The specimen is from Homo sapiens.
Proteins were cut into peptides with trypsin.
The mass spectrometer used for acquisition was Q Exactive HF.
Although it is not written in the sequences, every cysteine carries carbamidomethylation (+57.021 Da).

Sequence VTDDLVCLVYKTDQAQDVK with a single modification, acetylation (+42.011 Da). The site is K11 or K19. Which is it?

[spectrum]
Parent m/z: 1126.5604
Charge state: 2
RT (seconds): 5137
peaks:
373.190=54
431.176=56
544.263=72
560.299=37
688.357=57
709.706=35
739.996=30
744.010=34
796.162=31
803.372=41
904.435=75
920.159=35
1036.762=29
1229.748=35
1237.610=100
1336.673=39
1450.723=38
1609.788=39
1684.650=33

Site assignment: K11 (VTDDLVCLVYK(ac)TDQAQDVK). A modification at K11 accounts for y5 at 560.299, y6 at 688.357 and y8 at 904.435, whereas one at K19 does not.

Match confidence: 99%
Fragment assignments:
int(LVC)	373.19
b4	431.18
b5	544.26
y5	560.30
y6	688.36
b7	803.37
y8	904.44
y10	1237.61
y11	1336.67
y13	1609.79